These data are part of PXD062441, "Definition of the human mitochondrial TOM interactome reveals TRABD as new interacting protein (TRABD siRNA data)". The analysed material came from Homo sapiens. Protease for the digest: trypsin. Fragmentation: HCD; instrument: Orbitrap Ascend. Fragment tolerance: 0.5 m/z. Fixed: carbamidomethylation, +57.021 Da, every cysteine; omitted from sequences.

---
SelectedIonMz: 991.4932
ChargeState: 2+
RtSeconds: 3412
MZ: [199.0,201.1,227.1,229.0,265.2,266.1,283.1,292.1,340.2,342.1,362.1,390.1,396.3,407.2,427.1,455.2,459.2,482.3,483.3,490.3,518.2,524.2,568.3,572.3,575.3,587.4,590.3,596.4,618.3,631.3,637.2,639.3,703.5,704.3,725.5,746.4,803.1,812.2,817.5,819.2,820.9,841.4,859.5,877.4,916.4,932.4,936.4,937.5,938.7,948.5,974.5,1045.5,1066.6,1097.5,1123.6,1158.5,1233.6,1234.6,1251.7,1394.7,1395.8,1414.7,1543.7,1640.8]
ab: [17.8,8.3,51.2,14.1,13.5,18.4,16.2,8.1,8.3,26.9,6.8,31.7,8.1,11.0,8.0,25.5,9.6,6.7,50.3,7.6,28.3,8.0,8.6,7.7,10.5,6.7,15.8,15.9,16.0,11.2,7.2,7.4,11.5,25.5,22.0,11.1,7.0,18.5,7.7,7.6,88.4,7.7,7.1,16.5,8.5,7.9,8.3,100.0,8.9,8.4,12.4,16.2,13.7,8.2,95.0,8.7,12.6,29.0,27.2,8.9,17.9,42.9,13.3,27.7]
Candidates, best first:
1. IDLPEYQGEPDEISIQK[Label:13C(6)15N(2)] 0.99
Modifications: a heavy SILAC label on K17
Calculated mass: 1980.9772 Da
Cleavages seen: 13 of 16
Protein match: Inosine triphosphate pyrophosphatase (ITPA, Q9BY32)
Protein positions: 40-56
Observed mass: 1980.972 Da
Stretches of unproven order: I1-D2, P10-D11, Q16-K17
Annotated peaks: 201.1 is a2 | 229.0 is b2 | 265.2 is y2-H2O | 266.1 is y2-NH3 | 283.1 is y2 | 342.1 is b3 | 396.3 is y3 | 483.3 is y4 | 568.3 is b5 | 596.4 is y5 | 725.5 is y6 | 820.9 is y14++ | 841.4 is b7-H2O | 859.5 is b7 | 877.4 is y15++ | 916.4 is b8 | 937.5 is y8 | 938.7 is y8 isotope | 1045.5 is b9 | 1066.6 is y9 | 1123.6 is y10 | 1233.6 is y11-H2O | 1234.6 is y11-NH3 | 1251.7 is y11 | 1414.7 is y12 | 1543.7 is y13 | 1640.8 is y14